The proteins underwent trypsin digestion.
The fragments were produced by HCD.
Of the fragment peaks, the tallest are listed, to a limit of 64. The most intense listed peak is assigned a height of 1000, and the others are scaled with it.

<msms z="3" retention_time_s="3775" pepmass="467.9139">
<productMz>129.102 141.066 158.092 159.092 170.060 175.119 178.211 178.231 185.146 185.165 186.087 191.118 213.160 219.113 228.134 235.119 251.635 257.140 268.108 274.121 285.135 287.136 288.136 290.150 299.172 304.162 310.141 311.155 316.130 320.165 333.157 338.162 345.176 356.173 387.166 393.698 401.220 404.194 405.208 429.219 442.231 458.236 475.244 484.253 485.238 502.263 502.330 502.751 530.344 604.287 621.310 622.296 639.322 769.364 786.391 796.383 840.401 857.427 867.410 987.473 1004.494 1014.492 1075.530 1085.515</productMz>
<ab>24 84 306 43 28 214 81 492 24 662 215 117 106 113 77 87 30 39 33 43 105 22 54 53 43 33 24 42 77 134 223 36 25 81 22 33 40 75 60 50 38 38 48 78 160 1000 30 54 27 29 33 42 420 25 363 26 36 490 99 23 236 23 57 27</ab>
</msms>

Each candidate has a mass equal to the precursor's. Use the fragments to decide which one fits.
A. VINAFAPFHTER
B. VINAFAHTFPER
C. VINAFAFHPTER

Answer C: VINAFAFHPTER. Match counts for b and y ions: 12 for A, 11 for B and 15 for C.

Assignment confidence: 99%
Explained peaks: y(1) 175.12 | y(2) 304.16 | y(3) 405.21 | y(4) 502.26 | y(4)^2+ 251.64 | y(5) 639.32 | y(5)^2+ 320.17 | y(6) 786.39 | y(6)^2+ 393.70 | y(7) 857.43 | y(7)^2+ 429.22 | y(8) 1004.49 | y(8)^2+ 502.75 | y(9) 1075.53 | b(2) 213.16 | y(1)-NH3 158.09 | y(2)-NH3 287.14 | y(4)-H2O 484.25 | y(4)-NH3 485.24 | y(5)-H2O 621.31 | y(5)-NH3 622.30 | y(5)-H2O^2+ 311.16 | y(6)-NH3 769.36 | y(7)-NH3 840.40 | y(8)-NH3 987.47 | b(8)-NH3^2+ 442.23 | a(2) 185.17 | internal NA 186.09 | internal AF-CO 191.12 | internal AF 219.11 | internal IN 228.13 | internal HP 235.12 | internal FH-CO 257.14 | internal FH 285.14 | internal AFA 290.15 | internal INA 299.17 | internal NAF 333.16 | internal AFH 356.17 | internal NAFA 404.19